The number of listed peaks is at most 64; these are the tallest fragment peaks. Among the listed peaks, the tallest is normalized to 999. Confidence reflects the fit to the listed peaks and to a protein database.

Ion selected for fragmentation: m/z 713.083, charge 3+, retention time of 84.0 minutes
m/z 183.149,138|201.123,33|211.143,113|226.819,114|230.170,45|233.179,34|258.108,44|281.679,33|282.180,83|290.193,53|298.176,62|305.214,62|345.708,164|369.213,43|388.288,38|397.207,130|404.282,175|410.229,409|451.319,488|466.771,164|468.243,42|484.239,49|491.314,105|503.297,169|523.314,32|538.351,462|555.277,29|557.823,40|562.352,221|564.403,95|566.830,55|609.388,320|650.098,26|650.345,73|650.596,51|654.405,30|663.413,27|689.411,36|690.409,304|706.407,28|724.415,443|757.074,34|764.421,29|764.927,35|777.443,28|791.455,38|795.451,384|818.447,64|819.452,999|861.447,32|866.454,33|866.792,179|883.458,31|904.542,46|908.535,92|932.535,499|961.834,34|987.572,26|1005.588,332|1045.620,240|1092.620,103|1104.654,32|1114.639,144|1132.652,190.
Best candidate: (+304.21)-VSAQELLSPLADASK(+304.21)
Match confidence: 99%
Molecular formula: C82[13C]14H163N19[15N]4O30; Bond coverage: 14 of 14; Observed mass: 2136.227 Da; Order not shown by the fragments: none
Assignments: internal PL-CO 183.149; internal LS 201.123; internal PL 211.143; internal QE 258.108; internal PLA 282.180; internal LSP 298.176; cleaved tag 305.214; internal SPLA 369.213; internal PLAD 397.207; b1 404.282; y1 451.319; internal PLADA 468.243; b2 491.314; y7++ 503.297; y2 538.351; internal PLADAS 555.277; b3 562.352; y3 609.388; b4 690.409; y4-H2O 706.407; y4 724.415; y5-H2O 777.443; a5 791.455; y5 795.451; b5 819.452; a6 904.542; y6 908.535; b6 932.535; y7-H2O 987.572; y7 1005.588; b7 1045.620; y8 1092.620; a8 1104.654; b8-H2O 1114.639; b8 1132.652

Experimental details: Enzymatic digestion was performed using trypsin. Instrument | Orbitrap Fusion Lumos.